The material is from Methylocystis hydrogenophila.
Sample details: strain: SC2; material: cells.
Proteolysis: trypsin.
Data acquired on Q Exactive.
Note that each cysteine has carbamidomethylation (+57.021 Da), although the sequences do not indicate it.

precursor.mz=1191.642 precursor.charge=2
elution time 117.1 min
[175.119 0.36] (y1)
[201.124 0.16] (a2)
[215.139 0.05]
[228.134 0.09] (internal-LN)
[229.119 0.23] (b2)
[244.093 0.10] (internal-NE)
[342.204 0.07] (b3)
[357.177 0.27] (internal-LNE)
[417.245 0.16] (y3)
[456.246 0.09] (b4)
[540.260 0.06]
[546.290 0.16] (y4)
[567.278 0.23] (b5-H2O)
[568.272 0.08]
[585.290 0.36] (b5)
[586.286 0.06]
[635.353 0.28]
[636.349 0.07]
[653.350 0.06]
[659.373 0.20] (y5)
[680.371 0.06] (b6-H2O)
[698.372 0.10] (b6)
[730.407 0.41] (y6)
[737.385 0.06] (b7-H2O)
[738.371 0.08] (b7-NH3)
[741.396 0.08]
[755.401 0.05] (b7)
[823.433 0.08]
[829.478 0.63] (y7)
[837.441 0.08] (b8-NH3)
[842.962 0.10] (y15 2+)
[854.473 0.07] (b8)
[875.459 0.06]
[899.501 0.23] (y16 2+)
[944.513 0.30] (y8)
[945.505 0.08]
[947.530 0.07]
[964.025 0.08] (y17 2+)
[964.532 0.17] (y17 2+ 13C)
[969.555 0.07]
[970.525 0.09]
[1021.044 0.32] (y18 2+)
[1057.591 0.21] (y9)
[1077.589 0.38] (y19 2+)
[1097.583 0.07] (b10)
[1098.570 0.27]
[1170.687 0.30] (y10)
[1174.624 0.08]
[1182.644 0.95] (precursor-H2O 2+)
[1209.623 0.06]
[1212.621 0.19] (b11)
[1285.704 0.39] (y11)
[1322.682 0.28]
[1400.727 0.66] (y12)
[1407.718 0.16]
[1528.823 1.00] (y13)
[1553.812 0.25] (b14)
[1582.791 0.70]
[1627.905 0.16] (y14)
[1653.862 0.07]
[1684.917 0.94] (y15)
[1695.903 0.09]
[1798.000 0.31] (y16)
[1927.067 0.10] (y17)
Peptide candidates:
1. EVLNELGVKDDLLDVALELER | 99%
Modified residues: none
Molecular formula: C104H176N26O37
Calculated monoisotopic mass: 2381.2690 Da
Share of listed intensity explained: 79%
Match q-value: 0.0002
Observed mass: 2381.269 Da
Residues whose order the peaks leave open: E1-V2, L19-E20